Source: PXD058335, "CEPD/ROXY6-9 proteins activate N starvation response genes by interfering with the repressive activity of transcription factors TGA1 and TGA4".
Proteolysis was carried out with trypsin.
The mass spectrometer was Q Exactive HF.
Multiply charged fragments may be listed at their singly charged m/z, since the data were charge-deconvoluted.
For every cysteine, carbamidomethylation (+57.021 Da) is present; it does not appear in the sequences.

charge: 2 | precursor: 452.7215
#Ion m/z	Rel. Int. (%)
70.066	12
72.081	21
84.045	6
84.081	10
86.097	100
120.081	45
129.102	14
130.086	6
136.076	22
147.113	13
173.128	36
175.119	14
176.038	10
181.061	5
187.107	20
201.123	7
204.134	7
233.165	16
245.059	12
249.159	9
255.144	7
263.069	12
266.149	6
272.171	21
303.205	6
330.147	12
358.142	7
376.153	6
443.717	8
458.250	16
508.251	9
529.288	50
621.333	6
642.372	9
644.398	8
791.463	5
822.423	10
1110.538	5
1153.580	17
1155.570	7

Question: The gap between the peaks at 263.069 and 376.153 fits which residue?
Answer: Observed 113.084, residue mass 113.084, matched to leucine or isoleucine (L/I).

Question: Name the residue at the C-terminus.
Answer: Arginine, symbol R.

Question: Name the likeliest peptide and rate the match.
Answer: [+27.9949]-M[+15.9949]SIAWPR (confidence 0.85); alternatively anything else (confidence 0.15)

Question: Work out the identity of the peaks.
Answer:
70.066 → immonium P
86.097 → immonium L/I
173.128 → SI-CO internal
175.119 → y1+
176.038 → b1+
201.123 → SI internal
245.059 → b2-H2O+
255.144 → y2-NH3+
263.069 → b2+
272.171 → y2+
358.142 → b3-H2O+
376.153 → b3+
443.717 → p-H2O++
458.250 → y3+
529.288 → y4+
642.372 → y5+

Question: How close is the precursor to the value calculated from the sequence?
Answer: The theoretical value, m/z 452.7209, yields a relative error of +1.3 ppm.

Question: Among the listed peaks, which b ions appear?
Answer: b1, b2 and b3.

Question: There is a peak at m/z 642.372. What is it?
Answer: The peak at m/z 642.372 is the ion y5+, which here means the last 5 residues (IAWPR), charge 1+.

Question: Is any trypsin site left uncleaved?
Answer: Missed cleavages: none.